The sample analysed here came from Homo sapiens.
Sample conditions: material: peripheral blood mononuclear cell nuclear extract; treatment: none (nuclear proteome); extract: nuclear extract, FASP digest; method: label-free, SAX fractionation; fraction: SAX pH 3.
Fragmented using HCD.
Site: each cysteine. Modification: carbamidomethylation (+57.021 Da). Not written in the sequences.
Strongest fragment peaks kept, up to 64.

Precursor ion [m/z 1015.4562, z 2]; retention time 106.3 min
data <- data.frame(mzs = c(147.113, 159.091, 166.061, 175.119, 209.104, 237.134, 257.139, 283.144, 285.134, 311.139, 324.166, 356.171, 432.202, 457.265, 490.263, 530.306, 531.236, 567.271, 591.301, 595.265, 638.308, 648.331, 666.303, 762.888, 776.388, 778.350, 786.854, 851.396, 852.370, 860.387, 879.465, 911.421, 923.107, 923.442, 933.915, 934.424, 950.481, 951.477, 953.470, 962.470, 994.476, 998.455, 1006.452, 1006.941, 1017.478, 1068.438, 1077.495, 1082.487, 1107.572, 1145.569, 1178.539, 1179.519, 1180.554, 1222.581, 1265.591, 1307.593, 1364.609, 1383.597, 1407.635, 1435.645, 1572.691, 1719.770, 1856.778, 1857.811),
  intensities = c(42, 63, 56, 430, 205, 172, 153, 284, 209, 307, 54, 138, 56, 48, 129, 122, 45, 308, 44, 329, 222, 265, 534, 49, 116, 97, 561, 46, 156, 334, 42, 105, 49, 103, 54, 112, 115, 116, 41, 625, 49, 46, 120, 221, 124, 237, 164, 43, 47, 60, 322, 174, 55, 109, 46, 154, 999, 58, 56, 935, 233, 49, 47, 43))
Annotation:
175.119: y1 +R
490.263: y4 +SID
648.331: y6 +GT
776.388: y7 +Q
962.470: y8 +W
1077.495: y9 +D
1178.539: y10 +T
1307.593: y11 +E
1364.609: y12 +G
1435.645: y13 +A
1572.691: y14 +H
786.854: y14 2+
1719.770: y15 +F
860.387: y15 2+
933.915: y16 2+ +F
311.139: b2 +YF
595.265: b4 +FH
666.303: b5 +A
852.370: b7 +GE
1068.438: b9 +TD
778.350: y14-NH3 2+
283.144: a2
567.271: a4
638.308: a5
1006.452: precursor-H2O 2+
1006.941: precursor-NH3 2+
209.104: int(HA)
257.139: int(FH-CO)
285.134: int(FH)
356.171: int(FHA)
432.202: int(FFH)
159.091: imm(W)
934.424: y16 2+ iso1
ID: YFFHAGETDWQGTSIDR (almost certain)
Calculated monoisotopic mass: 2028.8966 Da
Precursor error: +0.6 ppm
Protein match: Adenosine deaminase 2 (ADA2, Q9NZK5)
Organism: Homo sapiens
Neutral mass: 2028.898 Da
Stretches of unproven order: G12-T13, S14-D16